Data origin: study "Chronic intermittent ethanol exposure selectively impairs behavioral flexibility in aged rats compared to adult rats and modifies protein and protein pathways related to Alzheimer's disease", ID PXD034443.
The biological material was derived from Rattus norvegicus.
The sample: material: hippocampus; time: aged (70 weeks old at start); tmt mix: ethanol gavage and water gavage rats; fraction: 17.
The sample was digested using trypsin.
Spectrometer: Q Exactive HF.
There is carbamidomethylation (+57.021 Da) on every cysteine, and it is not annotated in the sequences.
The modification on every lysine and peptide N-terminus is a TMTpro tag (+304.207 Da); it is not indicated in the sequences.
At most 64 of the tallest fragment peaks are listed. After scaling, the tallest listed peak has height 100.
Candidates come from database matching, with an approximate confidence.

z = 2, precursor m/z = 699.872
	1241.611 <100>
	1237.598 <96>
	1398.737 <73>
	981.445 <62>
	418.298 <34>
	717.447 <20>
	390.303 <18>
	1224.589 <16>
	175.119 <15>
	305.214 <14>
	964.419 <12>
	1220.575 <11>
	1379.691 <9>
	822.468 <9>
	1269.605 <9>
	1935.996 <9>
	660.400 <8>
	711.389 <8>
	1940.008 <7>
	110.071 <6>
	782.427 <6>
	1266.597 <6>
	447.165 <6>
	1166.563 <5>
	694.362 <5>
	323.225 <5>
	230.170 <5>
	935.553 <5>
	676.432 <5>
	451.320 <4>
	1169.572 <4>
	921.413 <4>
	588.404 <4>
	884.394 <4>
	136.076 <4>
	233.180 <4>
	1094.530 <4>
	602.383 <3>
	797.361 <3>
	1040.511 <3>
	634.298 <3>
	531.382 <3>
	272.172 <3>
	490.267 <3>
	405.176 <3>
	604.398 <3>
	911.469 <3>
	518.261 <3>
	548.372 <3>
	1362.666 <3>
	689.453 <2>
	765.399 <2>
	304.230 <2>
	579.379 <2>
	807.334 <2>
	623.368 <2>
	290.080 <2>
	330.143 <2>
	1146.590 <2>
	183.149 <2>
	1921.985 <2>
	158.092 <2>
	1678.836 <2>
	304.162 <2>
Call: LPSYGLCER
Estimated probability: 99%
PTMs: only the fixed ones
Formula: C55[13C]7H100N14[15N]2O18S
Theoretical neutral mass: 1397.7298 Da
Matched intensity: 40%
Bond coverage: 8 of 8
Protein: Calcium-binding and coiled-coil domain-containing protein 1 (Calcoco1, Q66HR5)
Organism: Rattus norvegicus
Order not shown by the fragments: none
Peaks accounted for: 1398.737 precursor | 981.445 y_8 | 418.298 b_1 | 390.303 a_1 | 175.119 y_1 | 305.214 tag ion | 964.419 y_8-NH3 | 822.468 b_5 | 447.165 y_3-NH3 | 935.553 b_6 | 884.394 y_7 | 136.076 Y immonium | 602.383 b_3 | 797.361 y_6 | 634.298 y_5 | 405.176 internal PSYG | 518.261 internal PSYGL | 158.092 y_1-NH3 | 304.162 y_2